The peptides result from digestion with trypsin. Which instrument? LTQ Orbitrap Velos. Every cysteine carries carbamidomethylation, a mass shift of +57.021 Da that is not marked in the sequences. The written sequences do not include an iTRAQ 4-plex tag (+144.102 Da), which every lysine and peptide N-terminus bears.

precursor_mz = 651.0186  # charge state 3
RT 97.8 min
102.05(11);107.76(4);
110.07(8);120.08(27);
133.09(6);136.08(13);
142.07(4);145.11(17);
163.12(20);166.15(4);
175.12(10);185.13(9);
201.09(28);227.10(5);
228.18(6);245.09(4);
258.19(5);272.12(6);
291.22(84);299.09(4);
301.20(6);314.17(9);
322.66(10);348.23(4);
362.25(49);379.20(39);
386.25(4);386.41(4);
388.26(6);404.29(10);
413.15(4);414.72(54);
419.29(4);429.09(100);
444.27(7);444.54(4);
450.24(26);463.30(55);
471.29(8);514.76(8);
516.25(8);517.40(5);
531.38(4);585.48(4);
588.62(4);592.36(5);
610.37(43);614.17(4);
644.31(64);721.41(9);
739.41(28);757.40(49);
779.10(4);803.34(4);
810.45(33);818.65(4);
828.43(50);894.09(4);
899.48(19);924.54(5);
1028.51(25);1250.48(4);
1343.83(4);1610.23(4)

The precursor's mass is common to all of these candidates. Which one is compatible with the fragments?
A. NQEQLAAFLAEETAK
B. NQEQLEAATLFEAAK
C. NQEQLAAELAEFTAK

C
b and y ions matched to peaks: 8 for A, 6 for B and 12 for C.

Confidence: secure
Labelled peaks:
immonium E	102.05
immonium F	120.08
whole tag	145.11
internal-LA	185.13
internal-AE	201.09
internal-AAE	272.12
y_1	291.22
internal-AEL	314.17
y_2	362.25
y_3	463.30
b_3	516.25
y_4-H2O	592.36
y_4	610.37
b_4	644.31
y_5	739.41
b_5	757.40
y_6	810.45
b_6	828.43
b_7	899.48
b_8	1028.51